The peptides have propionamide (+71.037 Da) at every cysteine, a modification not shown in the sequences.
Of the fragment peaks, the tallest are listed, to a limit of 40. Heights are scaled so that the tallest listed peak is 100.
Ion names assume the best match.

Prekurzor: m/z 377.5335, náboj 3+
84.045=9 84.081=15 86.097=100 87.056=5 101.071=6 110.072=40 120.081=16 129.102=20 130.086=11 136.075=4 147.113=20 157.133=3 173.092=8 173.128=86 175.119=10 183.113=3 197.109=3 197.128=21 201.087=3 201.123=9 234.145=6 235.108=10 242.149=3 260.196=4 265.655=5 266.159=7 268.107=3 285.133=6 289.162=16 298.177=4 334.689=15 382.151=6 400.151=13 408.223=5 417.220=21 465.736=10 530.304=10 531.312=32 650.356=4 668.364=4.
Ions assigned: 147.113 y1 +K | 234.145 y2 +S | 531.312 y5 +PVT | 266.159 y5++ | 668.364 y6 +H | 334.689 y6++ | 408.223 y7++ +F | 465.736 y8++ +D | 201.123 b2 +SL | 129.102 y1-H2O | 130.086 y1-NH3 | 650.356 y6-H2O | 183.113 b2-H2O | 173.128 a2 | 197.128 internal PV | 285.133 internal FH | 298.177 internal PVT | 84.081 immonium K-NH3 | 86.097 immonium L/I | 110.072 immonium H | 120.081 immonium F
Putative peptide: SLDFHPVTSK (0.99)
Mods: none; Explained intensity: 75%; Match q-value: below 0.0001; Protein: Unconventional myosin-VI (MYO6, E1BPK6); Location: 1037-1046; Neutral mass: 1129.579 Da; Residues the ladder does not order: S1-L2, P6-T8

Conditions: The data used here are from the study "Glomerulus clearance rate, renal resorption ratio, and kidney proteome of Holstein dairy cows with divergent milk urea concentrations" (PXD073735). The sample was sourced from Bos taurus. Digest: trypsin. Run on Q Exactive HF.